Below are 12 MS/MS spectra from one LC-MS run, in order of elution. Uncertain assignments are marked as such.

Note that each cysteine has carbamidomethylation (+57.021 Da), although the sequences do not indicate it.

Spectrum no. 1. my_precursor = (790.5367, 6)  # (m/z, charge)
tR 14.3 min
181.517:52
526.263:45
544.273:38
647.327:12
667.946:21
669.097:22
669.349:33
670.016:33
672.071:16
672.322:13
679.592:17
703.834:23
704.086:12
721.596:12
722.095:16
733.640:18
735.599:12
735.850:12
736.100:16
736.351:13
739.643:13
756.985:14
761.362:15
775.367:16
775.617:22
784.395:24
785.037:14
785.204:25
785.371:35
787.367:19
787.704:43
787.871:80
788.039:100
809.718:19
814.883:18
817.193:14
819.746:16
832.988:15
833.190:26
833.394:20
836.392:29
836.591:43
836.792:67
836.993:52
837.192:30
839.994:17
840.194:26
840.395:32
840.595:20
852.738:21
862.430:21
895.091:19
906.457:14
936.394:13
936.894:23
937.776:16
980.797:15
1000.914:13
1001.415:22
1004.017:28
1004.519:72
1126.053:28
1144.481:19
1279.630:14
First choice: no reliable match

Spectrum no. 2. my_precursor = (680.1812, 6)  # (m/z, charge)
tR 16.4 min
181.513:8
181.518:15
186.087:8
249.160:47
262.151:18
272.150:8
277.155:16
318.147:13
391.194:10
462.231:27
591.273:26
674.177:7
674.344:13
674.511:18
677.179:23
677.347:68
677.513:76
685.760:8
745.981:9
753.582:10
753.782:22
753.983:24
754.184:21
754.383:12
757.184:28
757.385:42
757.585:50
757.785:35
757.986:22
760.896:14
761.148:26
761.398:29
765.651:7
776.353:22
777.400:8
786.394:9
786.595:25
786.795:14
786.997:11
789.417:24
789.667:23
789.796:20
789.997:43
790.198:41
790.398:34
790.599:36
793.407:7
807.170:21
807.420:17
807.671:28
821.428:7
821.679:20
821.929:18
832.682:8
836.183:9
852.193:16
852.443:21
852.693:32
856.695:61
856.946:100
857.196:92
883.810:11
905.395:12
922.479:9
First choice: IYGATM[Oxidation]PTAGTGIRPVREPVERPIGSYTALEGQEAESR, 0.60; something else, 0.40
Peak identities: 262.151 y2, 391.194 y3, 462.231 y4, 591.273 y5, 776.353 y7, 905.395 y8, 277.155 b2, 793.407 b16-NH3²⁺, 249.160 a2, 677.179 precursor-H2O⁶⁺, 677.347 precursor-NH3⁶⁺, 677.513 precursor-NH3⁶⁺ isotope

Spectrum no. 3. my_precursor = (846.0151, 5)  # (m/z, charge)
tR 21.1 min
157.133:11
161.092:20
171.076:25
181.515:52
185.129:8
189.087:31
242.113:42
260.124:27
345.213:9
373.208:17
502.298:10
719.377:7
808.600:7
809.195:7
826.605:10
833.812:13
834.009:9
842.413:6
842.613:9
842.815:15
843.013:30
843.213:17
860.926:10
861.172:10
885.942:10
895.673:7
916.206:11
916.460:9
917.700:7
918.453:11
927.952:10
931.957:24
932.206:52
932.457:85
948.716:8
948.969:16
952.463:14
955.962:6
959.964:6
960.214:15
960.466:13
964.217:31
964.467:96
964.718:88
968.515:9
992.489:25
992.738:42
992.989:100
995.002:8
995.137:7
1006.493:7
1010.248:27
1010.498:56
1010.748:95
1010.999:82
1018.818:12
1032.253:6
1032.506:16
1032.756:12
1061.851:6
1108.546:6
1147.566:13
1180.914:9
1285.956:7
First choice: TSALEGEVSGLKAEVSENETKYHM[Oxidation]LHCQLHITDQNIK, 0.60; something else, 0.40
Peak identities: 502.298 y4, 968.515 y8, 952.463 y15²⁺, 995.137 y24³⁺, 1018.818 y25³⁺, 189.087 b2, 260.124 b3, 373.208 b4, 171.076 b2-H2O, 242.113 b3-H2O, 161.092 a2, 345.213 a4, 842.413 precursor-H2O⁵⁺, 842.613 precursor-NH3⁵⁺, 842.815 precursor-NH3⁵⁺ isotope, 843.013 precursor-NH3⁵⁺ 2nd isotope, 843.213 precursor-NH3⁵⁺ 3rd isotope

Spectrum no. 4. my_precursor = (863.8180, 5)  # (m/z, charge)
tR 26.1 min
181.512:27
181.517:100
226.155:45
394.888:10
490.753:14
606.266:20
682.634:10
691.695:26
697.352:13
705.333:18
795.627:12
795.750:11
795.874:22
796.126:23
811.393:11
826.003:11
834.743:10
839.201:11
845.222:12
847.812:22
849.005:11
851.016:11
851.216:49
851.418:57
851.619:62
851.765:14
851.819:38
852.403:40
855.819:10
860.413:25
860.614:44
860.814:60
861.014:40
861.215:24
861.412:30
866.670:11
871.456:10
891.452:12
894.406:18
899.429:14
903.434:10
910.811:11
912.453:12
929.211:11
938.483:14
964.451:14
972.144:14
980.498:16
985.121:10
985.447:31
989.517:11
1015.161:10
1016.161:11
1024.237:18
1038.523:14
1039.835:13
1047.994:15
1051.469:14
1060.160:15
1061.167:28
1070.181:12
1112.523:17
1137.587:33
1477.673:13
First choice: KPDAGEVNLNVPKPELVQGMGAHM[Oxidation]AANEEYEKFVEGGMGR, 0.45; KPDAGEVNLNVPKPELVQGM[Oxidation]GAHMAANEEYEKFVEGGMGR, 0.45
Localization is not certain.
Peak identities (best match): 606.266 y6, 705.333 y7, 852.403 y8, 980.498 y9, 490.753 y9²⁺, 985.121 y27³⁺, 1060.160 y29³⁺, 226.155 b2, 697.352 b7, 811.393 b8, 1038.523 b10, 1137.587 b11, 972.144 b28³⁺, 1015.161 b29³⁺, 1112.523 b31³⁺, 851.016 precursor-CH4SO⁵⁺, 860.413 precursor-NH3⁵⁺, 851.216 precursor-CH4SO⁵⁺ isotope, 851.418 precursor-CH4SO⁵⁺ 2nd isotope, 851.619 precursor-CH4SO⁵⁺ 3rd isotope, 860.614 precursor-NH3⁵⁺ isotope, 860.814 precursor-NH3⁵⁺ 2nd isotope, 861.014 precursor-NH3⁵⁺ 3rd isotope, 985.447 y27³⁺ isotope

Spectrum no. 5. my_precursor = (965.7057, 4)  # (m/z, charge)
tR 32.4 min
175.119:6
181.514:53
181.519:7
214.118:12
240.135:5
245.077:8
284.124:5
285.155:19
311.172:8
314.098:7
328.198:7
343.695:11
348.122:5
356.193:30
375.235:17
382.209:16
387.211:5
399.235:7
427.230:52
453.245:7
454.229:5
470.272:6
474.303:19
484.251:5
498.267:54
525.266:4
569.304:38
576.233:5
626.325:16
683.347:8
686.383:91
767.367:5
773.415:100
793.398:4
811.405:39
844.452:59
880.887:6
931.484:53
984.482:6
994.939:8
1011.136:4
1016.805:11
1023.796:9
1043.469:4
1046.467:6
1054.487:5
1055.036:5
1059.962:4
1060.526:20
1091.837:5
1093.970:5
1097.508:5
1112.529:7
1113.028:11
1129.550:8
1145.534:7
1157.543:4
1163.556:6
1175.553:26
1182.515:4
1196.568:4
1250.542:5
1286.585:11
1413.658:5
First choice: none found

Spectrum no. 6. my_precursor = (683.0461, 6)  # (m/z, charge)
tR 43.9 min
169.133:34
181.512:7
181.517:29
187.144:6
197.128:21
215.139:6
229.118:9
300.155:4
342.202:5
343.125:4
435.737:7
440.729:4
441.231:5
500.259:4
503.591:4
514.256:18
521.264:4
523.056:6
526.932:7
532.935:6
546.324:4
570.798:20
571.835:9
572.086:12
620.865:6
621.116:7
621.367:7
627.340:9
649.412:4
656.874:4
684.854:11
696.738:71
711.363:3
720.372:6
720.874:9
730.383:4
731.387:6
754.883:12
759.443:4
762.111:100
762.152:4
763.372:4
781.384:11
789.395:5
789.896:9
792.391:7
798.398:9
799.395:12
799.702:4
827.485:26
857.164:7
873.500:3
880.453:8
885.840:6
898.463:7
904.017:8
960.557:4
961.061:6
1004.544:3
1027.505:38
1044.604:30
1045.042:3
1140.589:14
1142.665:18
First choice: VTVHSTSSVEILDASSPVPVPAIGPGRKPPLLVMDLATNK, 0.90
Peak identities: 546.324 y5, 792.391 y7, 1004.544 y9, 904.017 y17²⁺, 960.557 y18²⁺, 1044.604 y20²⁺, 696.738 y20³⁺, 1142.665 y22²⁺, 762.111 y22³⁺, 827.485 y24³⁺, 799.395 b8, 898.463 b9, 1027.505 b10, 514.256 b10²⁺, 1140.589 b11, 570.798 b11²⁺, 627.340 b12²⁺, 684.854 b13²⁺, 720.372 b14²⁺, 781.384 b8-H2O, 880.453 b9-H2O, 440.729 b9-H2O²⁺, 711.363 b14-H2O²⁺, 754.883 b15-H2O²⁺, 798.398 b16-H2O²⁺, 169.133 int PV-CO, 197.128 int PV, 229.118 int VE, 300.155 int LDA, 342.202 int VEI, 720.874 b14²⁺ isotope, 961.061 y18²⁺ isotope

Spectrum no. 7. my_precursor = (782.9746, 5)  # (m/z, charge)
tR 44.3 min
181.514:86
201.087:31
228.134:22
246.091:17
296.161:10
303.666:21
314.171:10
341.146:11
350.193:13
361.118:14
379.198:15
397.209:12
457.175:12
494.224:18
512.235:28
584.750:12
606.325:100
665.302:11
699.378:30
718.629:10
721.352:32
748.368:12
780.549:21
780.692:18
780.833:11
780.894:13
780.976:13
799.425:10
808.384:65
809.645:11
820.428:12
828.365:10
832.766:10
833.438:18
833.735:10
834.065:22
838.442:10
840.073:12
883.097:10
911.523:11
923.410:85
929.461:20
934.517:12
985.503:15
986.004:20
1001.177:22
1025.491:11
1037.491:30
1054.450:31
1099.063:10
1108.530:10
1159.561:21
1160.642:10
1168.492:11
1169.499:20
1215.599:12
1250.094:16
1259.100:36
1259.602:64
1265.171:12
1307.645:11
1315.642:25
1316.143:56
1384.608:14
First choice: EALTDMPPRAEEELDPVTLHNSALINMDSDPTGGFK, 0.90
Peak identities: 606.325 y6, 303.666 y6²⁺, 721.352 y7, 808.384 y8, 923.410 y9, 1054.450 y10, 1168.492 y11, 584.750 y11²⁺, 201.087 b2, 314.171 b3, 1259.100 b23²⁺, 1315.642 b24²⁺, 296.161 b3-H2O, 397.209 b4-H2O, 512.235 b5-H2O, 1250.094 b23-H2O²⁺, 361.118 int NMD, 1259.602 b23²⁺ isotope, 1316.143 b24²⁺ isotope

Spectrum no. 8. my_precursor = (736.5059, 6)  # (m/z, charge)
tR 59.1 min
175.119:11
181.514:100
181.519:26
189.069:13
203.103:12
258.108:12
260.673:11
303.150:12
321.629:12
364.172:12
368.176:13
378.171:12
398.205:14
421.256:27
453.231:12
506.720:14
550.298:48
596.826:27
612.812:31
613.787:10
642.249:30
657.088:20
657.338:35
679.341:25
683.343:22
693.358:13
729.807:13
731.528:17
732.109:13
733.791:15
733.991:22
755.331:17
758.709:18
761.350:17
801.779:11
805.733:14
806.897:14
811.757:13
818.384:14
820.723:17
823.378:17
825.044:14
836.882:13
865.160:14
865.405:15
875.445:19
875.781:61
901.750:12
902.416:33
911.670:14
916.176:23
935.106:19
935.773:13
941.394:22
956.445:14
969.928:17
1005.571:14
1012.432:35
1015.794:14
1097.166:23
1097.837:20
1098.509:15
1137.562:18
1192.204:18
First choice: HVMCNLGEALTEQEVEDMIKEADVNEDKMVNYEEFVR, 0.90
Peak identities: 175.119 y1, 421.256 y3, 550.298 y4, 679.341 y5, 956.445 y7, 836.882 y13²⁺, 901.750 y22³⁺, 1097.166 y27³⁺, 368.176 b3, 642.249 b5, 321.629 b5²⁺, 755.331 b6, 378.171 b6²⁺, 941.394 b8, 1012.432 b9, 506.720 b9²⁺, 613.787 b11²⁺, 258.108 int GEA

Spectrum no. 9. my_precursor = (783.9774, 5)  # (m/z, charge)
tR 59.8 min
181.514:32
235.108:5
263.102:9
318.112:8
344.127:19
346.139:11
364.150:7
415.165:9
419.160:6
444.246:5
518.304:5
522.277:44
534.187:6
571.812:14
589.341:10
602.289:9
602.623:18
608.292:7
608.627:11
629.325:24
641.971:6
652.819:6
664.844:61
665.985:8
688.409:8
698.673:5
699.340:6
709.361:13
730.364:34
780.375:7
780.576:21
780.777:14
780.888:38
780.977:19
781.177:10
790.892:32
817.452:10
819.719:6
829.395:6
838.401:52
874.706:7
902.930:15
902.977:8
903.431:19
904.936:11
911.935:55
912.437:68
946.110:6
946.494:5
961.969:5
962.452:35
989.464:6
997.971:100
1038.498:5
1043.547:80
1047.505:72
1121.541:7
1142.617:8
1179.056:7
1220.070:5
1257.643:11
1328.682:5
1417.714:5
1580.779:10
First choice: KLSDGSLMTFSHIYPMDAVFDTMADVPEEVATNKR, 0.99
Peak identities: 518.304 y4, 589.341 y5, 688.409 y6, 817.452 y7, 946.494 y8, 1043.547 y9, 522.277 y9²⁺, 1142.617 y10, 571.812 y10²⁺, 1257.643 y11, 629.325 y11²⁺, 1328.682 y12, 664.844 y12²⁺, 730.364 y13²⁺, 780.888 y14²⁺, 838.401 y15²⁺, 911.935 y16²⁺, 608.292 y16³⁺, 946.110 y25³⁺, 444.246 b4, 652.819 b12²⁺, 1417.714 b13, 709.361 b13²⁺, 1580.779 b14, 790.892 b14²⁺, 904.936 b16²⁺, 962.452 b17²⁺, 641.971 b17³⁺, 997.971 b18²⁺, 1047.505 b19²⁺, 698.673 b19³⁺, 819.719 b22³⁺, 829.395 y15-H2O²⁺, 902.930 y16-H2O²⁺, 989.464 b18-NH3²⁺, 1038.498 b19-H2O²⁺, 1220.070 b22-H2O²⁺, 780.375 precursor-H2O⁵⁺, 780.576 precursor-NH3⁵⁺, 235.108 int FS, 263.102 int FD, 318.112 int MDA, 344.127 int PMD, 346.139 int FDT-H2O, 364.150 int FDT, 415.165 int PMDA, 419.160 int DTMA, 608.627 y16³⁺ isotope, 780.777 precursor-NH3⁵⁺ isotope, 780.977 precursor-NH3⁵⁺ 2nd isotope, 781.177 precursor-NH3⁵⁺ 3rd isotope, 903.431 y16-H2O²⁺ isotope, 912.437 y16²⁺ isotope

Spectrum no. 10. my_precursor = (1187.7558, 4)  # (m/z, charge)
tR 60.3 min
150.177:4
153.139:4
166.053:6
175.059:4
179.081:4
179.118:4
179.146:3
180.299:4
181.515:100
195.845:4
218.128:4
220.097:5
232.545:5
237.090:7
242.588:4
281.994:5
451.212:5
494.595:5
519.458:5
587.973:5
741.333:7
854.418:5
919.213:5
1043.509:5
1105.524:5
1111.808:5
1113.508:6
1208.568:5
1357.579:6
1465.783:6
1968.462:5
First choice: no peptide assigned

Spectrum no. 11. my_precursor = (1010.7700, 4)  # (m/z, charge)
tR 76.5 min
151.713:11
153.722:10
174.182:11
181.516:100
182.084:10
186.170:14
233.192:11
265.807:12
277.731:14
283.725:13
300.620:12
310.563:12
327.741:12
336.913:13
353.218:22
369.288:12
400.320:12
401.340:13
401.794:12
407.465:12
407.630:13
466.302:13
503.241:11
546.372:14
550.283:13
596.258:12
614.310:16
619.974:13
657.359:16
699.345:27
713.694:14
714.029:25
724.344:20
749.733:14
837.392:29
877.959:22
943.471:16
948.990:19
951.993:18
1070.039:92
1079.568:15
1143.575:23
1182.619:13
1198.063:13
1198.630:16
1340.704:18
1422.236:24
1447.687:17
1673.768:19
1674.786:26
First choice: FLSHDVPLFNGIVSDLFPGVVLPEPDYGHLMEAMKR, 0.60; something else, 0.40
Peak identities: 1447.687 y12, 724.344 y12²⁺, 1673.768 y14, 837.392 y14²⁺, 943.471 y16²⁺, 1070.039 y19²⁺, 713.694 y19³⁺, 1143.575 y20²⁺, 699.345 b6, 614.310 b11²⁺, 1340.704 b12, 877.959 b16²⁺, 353.218 int PGVV, 466.302 int PGVVL, 714.029 y19³⁺ isotope

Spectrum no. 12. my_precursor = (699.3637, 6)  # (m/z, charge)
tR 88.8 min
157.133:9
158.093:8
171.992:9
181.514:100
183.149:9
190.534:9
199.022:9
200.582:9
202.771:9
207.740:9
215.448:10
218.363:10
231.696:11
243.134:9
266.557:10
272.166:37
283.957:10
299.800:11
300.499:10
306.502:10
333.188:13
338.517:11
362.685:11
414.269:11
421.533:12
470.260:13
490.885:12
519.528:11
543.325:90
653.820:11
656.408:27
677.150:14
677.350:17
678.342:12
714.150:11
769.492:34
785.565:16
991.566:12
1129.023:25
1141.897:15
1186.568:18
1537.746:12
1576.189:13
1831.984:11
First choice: DKSFSINAGGDELTDAQHIQELIEQIDLNNILIPIGTR, 0.60; something else, 0.40
Peak identities: 333.188 y3, 543.325 y5, 272.166 y5²⁺, 656.408 y6, 769.492 y7, 678.342 b6, 1129.023 b21²⁺, 158.093 y1-NH3, 470.260 int QIDL

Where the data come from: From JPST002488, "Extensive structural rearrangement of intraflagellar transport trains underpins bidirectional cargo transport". The material is from Chlamydomonas reinhardtii. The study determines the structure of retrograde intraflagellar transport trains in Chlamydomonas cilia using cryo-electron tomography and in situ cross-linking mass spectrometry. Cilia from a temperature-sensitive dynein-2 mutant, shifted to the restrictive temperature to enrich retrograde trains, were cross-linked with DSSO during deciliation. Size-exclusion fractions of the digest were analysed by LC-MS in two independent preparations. Sample conditions: strain: CC-4422 (dhc1b-3, mt+); genotype: dhc1b-3 temperature-sensitive dynein-2 heavy chain mutant; material: cilia; treatment: 34 °C for 10 hours, in situ DSSO cross-linking; medium: Tris-acetate-phosphate (TAP); extract: DSSO cross-linked peptides, size exclusion chromatography fraction; fraction: SEC B2. The digestion used trypsin. Acquisition was done on Orbitrap Eclipse.